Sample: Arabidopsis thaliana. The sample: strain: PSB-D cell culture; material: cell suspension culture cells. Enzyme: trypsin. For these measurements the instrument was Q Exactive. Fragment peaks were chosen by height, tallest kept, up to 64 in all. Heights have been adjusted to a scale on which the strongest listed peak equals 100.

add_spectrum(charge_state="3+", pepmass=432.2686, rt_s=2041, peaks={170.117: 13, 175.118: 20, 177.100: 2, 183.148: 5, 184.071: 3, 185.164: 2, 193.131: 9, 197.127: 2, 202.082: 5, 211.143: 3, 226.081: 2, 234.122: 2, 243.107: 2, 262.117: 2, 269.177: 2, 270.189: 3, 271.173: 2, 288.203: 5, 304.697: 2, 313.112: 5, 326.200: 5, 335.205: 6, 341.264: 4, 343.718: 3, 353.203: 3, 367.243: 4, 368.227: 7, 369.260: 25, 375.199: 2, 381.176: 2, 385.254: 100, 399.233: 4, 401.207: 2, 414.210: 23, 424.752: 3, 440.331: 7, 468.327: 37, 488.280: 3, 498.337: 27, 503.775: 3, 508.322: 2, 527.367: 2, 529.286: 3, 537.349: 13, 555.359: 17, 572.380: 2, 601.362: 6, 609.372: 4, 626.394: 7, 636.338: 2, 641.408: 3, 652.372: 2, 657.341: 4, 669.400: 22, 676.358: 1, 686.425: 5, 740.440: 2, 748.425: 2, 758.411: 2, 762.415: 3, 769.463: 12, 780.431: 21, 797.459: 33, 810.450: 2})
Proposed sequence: RIVVSNQLPLR
How sure: confident, 99%
Modifications: none
Calculated monoisotopic mass: 1293.7881 Da
Share of listed intensity explained: 80%
Bond coverage: 9 of 10
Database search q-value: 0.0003
Measured neutral mass: 1293.784 Da
Matched peaks: 175.12 y1, 183.15 int. LP-CO, 184.07 int. SN-H2O, 193.13 y3^2+, 202.08 int. SN, 211.14 int. LP, 243.11 int. NQ, 269.18 b5-H2O^2+, 270.19 b2, 271.17 y2-NH3, 288.20 y2, 326.20 b6-H2O^2+, 335.21 b6^2+, 341.26 a3, 367.24 y3-H2O, 368.23 y3-NH3, 369.26 b3, 385.25 y3, 399.23 b7^2+, 440.33 a4, 468.33 b4, 498.34 y4, 527.37 a5, 537.35 b5-H2O, 555.36 b5, 609.37 y5-NH3, 626.39 y5, 641.41 a6, 652.37 b6-NH3, 669.40 b6, 740.44 y6, 769.46 a7, 780.43 b7-NH3, 797.46 b7, 810.45 y7-NH3